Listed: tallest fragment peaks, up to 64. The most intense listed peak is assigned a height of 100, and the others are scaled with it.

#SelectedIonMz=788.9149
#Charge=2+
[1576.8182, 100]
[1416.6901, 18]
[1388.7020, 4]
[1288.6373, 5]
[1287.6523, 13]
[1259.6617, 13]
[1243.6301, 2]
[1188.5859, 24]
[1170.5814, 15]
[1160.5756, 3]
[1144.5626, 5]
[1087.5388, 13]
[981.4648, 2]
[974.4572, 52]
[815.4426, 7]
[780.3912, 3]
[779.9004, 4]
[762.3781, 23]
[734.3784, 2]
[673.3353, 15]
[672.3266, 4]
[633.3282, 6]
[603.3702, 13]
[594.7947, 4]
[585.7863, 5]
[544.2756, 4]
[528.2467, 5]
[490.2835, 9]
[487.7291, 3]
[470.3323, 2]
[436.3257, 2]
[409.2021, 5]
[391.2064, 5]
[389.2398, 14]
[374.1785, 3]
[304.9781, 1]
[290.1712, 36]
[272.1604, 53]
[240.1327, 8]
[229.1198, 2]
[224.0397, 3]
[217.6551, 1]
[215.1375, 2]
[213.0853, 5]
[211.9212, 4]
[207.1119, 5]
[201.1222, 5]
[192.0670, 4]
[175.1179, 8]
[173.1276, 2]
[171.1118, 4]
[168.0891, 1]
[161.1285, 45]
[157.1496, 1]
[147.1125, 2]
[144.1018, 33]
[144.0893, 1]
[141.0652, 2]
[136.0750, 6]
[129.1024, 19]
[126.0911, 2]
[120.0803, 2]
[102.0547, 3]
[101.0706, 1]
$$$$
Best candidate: AYRLEEPDLTVE(me)K (0.75); AYRLEEPDLTVEK(me) (0.15)
These differ only in where the modification sits.
Protein: Phosphoenolpyruvate-protein phosphotransferase (ptsI, P08838)
Protein positions: 18-30
Peak identities under the best match:
147.1125 → y1 +K
290.1712 → y2 +E(me)
389.2398 → y3 +V
490.2835 → y4 +T
603.3702 → y5 +L
815.4426 → y7 +PD
391.2064 → b3 +AYR
633.3282 → b5 +LE
762.3781 → b6 +E
974.4572 → b8 +PD
487.7291 → b8^2
1087.5388 → b9 +L
544.2756 → b9^2
1188.5859 → b10 +T
594.7947 → b10^2
1287.6523 → b11 +V
129.1024 → y1-H2O
272.1604 → y2-H2O
374.1785 → b3-NH3
1170.5814 → b10-H2O
585.7863 → b10-H2O^2
207.1119 → a2
734.3784 → a6
1259.6617 → a11
779.9004 → precursor-H2O^2
780.3912 → precursor-NH3^2
1576.8182 → precursor
173.1276 → int. TV-CO
201.1222 → int. TV
213.0853 → int. PD
215.1375 → int. LT
229.1198 → int. DL
102.0547 → immonium E
136.0750 → immonium Y

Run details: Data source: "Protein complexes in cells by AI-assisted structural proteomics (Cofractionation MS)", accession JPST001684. The material is from Bacillus subtilis subsp. subtilis str. 168. The sample: strain: 168. Enzyme: trypsin. Instrument used: Q Exactive.